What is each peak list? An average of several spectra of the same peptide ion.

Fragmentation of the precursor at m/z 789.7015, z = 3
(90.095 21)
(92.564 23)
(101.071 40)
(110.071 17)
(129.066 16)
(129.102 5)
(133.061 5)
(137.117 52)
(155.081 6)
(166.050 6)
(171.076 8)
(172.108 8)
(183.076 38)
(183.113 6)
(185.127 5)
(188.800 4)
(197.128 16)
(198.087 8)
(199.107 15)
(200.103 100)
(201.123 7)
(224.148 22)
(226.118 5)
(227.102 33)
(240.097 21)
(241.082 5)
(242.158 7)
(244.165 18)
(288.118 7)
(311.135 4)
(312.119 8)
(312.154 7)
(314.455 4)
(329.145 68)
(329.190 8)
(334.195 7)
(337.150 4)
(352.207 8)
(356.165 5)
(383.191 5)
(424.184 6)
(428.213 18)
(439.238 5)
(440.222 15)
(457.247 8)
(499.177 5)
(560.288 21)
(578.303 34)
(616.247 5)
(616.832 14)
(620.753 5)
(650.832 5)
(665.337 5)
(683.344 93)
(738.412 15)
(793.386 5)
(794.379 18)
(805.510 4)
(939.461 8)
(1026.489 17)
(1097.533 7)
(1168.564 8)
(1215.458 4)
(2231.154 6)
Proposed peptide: AQEVTADNNQQAASGAQPEQSK[Label:13C(6)15N(2)]S
Certainty: 0.99
PTMs: a heavy SILAC label on K22
Elemental formula: C87[13C]6H151N29[15N]2O41
Monoisotopic mass: 2366.0826 Da
Cleavages seen: 11 of 22
Residues the ladder does not order: A1-Q2, T5-Q11, G15-Q17, P18-E19, K22-S23
Fragment matches: 242.158 (y2), 329.190 (y3), 457.247 (y4), 683.344 (y6), 939.461 (y9), 1026.489 (y10), 1097.533 (y11), 1168.564 (y12), 200.103 (b2), 329.145 (b3), 428.213 (b4), 224.148 (y2-H2O), 439.238 (y4-H2O), 440.222 (y4-NH3), 665.337 (y6-H2O), 793.386 (y7-H2O), 794.379 (y7-NH3), 183.076 (b2-NH3), 311.135 (b3-H2O), 312.119 (b3-NH3), 172.108 (a2), 129.066 (internal-GA), 183.113 (internal-VT-H2O), 199.107 (internal-PE-CO), 201.123 (internal-VT), 226.118 (internal-QP), 227.102 (internal-PE), 288.118 (internal-TAD), 334.195 (internal-QSK[Label:13C(6)15N(2)]-H2O), 352.207 (internal-QSK[Label:13C(6)15N(2)]), 578.303 (internal-PEQSK[Label:13C(6)15N(2)]), 101.071 (imm. Q)

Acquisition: Origin (species): Escherichia coli. MS2 fragmentation method: HCD.